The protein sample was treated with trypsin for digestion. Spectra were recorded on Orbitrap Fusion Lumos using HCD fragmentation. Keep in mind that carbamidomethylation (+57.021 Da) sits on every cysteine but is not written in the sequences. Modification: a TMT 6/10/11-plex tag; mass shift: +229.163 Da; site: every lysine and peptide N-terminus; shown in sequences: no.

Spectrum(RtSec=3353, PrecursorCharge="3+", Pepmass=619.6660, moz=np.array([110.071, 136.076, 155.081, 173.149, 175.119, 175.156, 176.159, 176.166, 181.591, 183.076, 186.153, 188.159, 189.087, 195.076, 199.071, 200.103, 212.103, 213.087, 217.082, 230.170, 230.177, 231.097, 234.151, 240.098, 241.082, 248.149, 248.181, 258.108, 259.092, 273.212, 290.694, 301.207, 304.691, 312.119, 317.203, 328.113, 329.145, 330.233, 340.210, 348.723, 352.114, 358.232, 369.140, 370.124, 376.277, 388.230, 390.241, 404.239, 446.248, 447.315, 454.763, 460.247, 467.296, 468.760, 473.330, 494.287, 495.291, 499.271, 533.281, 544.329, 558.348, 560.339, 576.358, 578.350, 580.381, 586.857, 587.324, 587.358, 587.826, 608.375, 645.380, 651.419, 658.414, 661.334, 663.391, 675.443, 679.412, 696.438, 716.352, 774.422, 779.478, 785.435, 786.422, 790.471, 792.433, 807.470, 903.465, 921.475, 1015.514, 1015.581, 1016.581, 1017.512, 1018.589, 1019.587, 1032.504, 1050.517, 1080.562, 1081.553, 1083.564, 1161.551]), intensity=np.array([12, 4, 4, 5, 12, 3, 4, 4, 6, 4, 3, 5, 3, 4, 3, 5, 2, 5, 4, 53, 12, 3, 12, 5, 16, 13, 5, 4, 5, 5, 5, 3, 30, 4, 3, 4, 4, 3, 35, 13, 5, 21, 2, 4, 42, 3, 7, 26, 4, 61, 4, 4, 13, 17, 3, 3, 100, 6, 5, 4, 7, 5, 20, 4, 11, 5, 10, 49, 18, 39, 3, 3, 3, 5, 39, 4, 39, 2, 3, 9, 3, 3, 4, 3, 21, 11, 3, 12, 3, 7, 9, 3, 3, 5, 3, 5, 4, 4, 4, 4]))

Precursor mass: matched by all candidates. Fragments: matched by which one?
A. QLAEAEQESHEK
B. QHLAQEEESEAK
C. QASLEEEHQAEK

B, i.e. QHLAQEEESEAK. Series b and y, matched ions: 2 for A, 18 for B and 3 for C.

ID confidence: 99%
Marked peaks: 110.071 Imm-H | 189.087 internal-ES-CO | 199.071 internal-ES-H2O | 200.103 internal-AQ | 217.082 internal-ES | 230.170 cleaved tag | 231.097 internal-EE-CO | 240.098 internal-QE-H2O | 241.082 internal-EE-H2O | 248.149 b2(2+) | 258.108 internal-QE | 259.092 internal-EE | 304.691 b3(2+) | 329.145 internal-AQE | 330.233 a1 | 340.210 b4(2+) | 358.232 b1 | 376.277 y1 | 404.239 b5(2+) | 447.315 y2 | 460.247 b6-NH3(2+) | 467.296 a2 | 468.760 b6(2+) | 495.291 b2 | 533.281 b7(2+) | 558.348 y3-H2O | 576.358 y3 | 580.381 a3 | 608.375 b3 | 645.380 y4-H2O | 651.419 a4 | 663.391 y4 | 679.412 b4 | 774.422 y5-H2O | 779.478 a5 | 792.433 y5 | 807.470 b5 | 903.465 y6-H2O | 921.475 y6 | 1032.504 y7-H2O | 1050.517 y7 | 1161.551 y8-NH3